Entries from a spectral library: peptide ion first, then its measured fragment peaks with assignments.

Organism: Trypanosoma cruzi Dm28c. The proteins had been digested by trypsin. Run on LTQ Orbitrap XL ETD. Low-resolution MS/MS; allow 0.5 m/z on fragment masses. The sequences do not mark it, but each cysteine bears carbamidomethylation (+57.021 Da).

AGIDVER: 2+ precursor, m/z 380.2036
{129.13, 30} [b2]  {157.10, 29} [y1-H2O]  {175.09, 80} [y1]  {183.06, 89}  {185.17, 43}  {197.13, 36}  {201.09, 92}  {204.07, 120}  {214.07, 33} [a3]  {219.15, 33}
{221.10, 94}  {228.14, 36}  {229.10, 269}  {242.14, 118} [b3]  {247.11, 67}  {262.15, 44}  {274.13, 39}  {286.12, 32} [y2-H2O]  {288.20, 33}  {293.14, 31}
{304.20, 144} [y2]  {316.23, 431} [y5++]  {318.17, 59}  {322.28, 29}  {333.23, 42}  {334.31, 90}  {335.19, 380}  {336.33, 31}  {339.30, 39}  {340.28, 31}
{343.28, 43}  {344.34, 93}  {345.21, 110}  {348.38, 53}  {349.35, 45}  {350.35, 66}  {351.24, 74}  {352.20, 71}  {353.24, 40}  {355.83, 31}
{357.02, 39}  {402.26, 211}  {403.24, 268} [y3]  {416.37, 27}  {447.47, 36}  {448.38, 36}  {456.30, 43} [b5]  {487.30, 91}  {498.17, 39}  {513.24, 49}
{518.29, 1000} [y4]  {519.30, 86} [y4 isotope]  {530.34, 55}  {531.31, 559}  {532.29, 74}  {574.36, 104}  {575.41, 36}  {610.32, 48}  {628.30, 52}  {631.35, 171} [y5]
{645.36, 44}  {646.34, 153}  {647.44, 39}  {688.37, 107} [y6]
Probability: 99%

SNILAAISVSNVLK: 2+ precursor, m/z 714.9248
{260.15, 44} [y2]  {315.14, 63} [b3]  {359.25, 49} [y3]  {399.14, 49}  {428.28, 77} [b4]  {464.24, 53}  {473.30, 592} [y4]  {474.27, 96} [y4 isotope]  {482.25, 85} [b5-NH3]  {499.33, 118} [b5]
{535.28, 59}  {542.31, 67}  {552.26, 87} [b6-H2O]  {553.29, 131} [b6-NH3]  {560.31, 382} [y5]  {561.39, 88} [y5 isotope]  {570.33, 213} [b6]  {629.39, 69}  {648.26, 89}  {650.12, 52}
{654.47, 58}  {655.56, 55}  {657.12, 64}  {659.38, 442} [y6]  {660.34, 106} [y6 isotope]  {665.46, 59} [b7-H2O]  {666.40, 307}  {667.33, 132}  {678.46, 58}  {683.36, 356} [b7]
{684.32, 60} [b7 isotope]  {738.47, 112}  {746.40, 1000} [y7]  {747.42, 205} [y7 isotope]  {752.41, 60} [b8-H2O]  {753.42, 57}  {770.33, 214} [b8]  {781.46, 67}  {783.49, 43}  {851.48, 184} [b9-H2O]
{852.46, 92}  {859.45, 424} [y8]  {860.45, 146} [y8 isotope]  {869.45, 75} [b9]  {896.43, 66}  {897.33, 104}  {898.40, 115}  {930.50, 451} [y9]  {931.51, 144} [y9 isotope]  {938.55, 165} [b10-H2O]
{939.45, 72}  {956.45, 339} [b10]  {957.45, 187} [b10 isotope]  {1001.58, 328} [y10]  {1002.52, 110} [y10 isotope]  {1028.35, 61}  {1029.52, 176}  {1030.52, 58}  {1114.61, 132} [y11]  {1115.63, 84} [y11 isotope]
{1169.63, 118} [b12]  {1170.68, 56} [b12 isotope]  {1282.66, 114} [b13]  {1283.67, 148}
Probability: 99%